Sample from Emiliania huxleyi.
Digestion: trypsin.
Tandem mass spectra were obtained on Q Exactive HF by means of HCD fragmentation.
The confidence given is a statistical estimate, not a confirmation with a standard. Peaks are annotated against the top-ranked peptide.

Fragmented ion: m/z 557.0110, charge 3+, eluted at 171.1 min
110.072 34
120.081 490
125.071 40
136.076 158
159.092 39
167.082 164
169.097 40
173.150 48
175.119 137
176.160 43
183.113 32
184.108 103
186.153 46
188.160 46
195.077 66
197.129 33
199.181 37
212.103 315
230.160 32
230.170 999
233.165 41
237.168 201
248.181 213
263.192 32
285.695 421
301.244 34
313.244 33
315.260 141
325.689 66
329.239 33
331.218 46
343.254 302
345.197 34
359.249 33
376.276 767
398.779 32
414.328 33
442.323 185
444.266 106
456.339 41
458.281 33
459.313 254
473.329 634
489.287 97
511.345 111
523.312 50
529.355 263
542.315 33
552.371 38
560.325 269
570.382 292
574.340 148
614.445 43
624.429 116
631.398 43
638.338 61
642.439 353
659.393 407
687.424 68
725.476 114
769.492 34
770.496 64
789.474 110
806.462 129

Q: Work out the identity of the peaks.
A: internal PN-CO (184.11) | internal VP (197.13) | internal PN (212.10) | cleaved tag (230.17) | y2^2 (237.17) | y3^2 (285.70) | a1 (315.26) | b1 (343.25) | y1-NH3 (359.25) | y1 (376.28) | a2 (414.33) | b2 (442.32) | y2 (473.33) | b3-H2O (511.35) | b3 (529.36) | y3-H2O (552.37) | y3 (570.38) | a4 (614.45) | b4-H2O (624.43) | b4 (642.44) | b5-CH4SO (725.48) | b5 (789.47)

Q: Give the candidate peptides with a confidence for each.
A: (tmt)-LVSLM(ox)VPNPPK(tmt) - 99%

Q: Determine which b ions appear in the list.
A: b1, b2, b3, b4 and b5.

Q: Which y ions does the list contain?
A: y1, y2 and y3.